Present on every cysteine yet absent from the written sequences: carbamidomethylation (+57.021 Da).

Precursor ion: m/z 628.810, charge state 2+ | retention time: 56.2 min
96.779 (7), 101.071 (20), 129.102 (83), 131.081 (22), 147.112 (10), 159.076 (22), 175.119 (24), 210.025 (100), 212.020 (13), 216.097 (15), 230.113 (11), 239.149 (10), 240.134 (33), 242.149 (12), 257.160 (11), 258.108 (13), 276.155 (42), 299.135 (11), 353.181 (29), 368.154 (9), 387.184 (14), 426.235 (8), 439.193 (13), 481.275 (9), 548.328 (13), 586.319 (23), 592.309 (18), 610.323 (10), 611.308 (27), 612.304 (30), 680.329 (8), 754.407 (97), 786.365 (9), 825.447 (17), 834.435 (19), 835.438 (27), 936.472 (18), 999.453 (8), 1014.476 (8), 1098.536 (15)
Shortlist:
- SAGS[+27.9949]TAPAPEAAAK | very low, 25%
- SAGST[+27.9949]APAPEAAAK | very low, 15%
The peaks do not settle the modification site.
Neutral mass: 1255.605 Da
Annotated peaks for the leading candidate: [(147.11, "y1"), (586.32, "y6"), (754.41, "y8"), (825.45, "y9"), (1098.54, "y12"), (159.08, "b2"), (216.10, "b3"), (129.10, "y1-H2O"), (131.08, "a2"), (240.13, "int. APA")]

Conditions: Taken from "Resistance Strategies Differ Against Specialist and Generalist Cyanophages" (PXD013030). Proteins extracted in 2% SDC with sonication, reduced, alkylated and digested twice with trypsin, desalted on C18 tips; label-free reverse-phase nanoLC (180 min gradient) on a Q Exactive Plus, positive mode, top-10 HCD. Conditions of this sample: organism: Synechococcus; treatment: cyanophage infection. Proteolytic enzyme: trypsin. Fragmented using HCD.